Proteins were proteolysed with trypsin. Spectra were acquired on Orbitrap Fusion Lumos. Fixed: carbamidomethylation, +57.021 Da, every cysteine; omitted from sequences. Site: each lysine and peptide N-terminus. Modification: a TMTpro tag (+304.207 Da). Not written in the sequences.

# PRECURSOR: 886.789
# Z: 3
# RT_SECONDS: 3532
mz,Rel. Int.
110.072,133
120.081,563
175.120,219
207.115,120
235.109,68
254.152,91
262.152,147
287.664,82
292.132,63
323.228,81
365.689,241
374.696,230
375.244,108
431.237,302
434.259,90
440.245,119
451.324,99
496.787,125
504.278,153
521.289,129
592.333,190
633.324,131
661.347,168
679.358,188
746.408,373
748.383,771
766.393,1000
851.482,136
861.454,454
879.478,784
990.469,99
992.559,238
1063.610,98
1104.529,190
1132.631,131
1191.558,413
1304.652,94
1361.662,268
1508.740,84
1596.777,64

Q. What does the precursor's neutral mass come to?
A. Taking the proton mass 1.00728 off the m/z and then multiplying by 3 gives 2657.345 Da.

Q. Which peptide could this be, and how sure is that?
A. ESASSILASFGLSNEDLEELSR
Certainty: very strong, 99%

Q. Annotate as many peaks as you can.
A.
b5: 766.39
b6: 879.48
b5-18: 748.38
imm(F): 120.08
b6-18: 861.45
y10: 1191.56
y6: 746.41
y12: 1361.66
b7: 992.56
y1: 175.12
b3: 592.33
y9: 1104.53
b4: 679.36
b4-18: 661.35
y4: 504.28
y2: 262.15
a6: 851.48
b9-18: 1132.63
y5: 633.32
b2: 521.29
int(SF-28): 207.12
y8: 990.47
b8: 1063.61
y11: 1304.65
b1: 434.26
y13: 1508.74
int(SF): 235.11
int(SFG): 292.13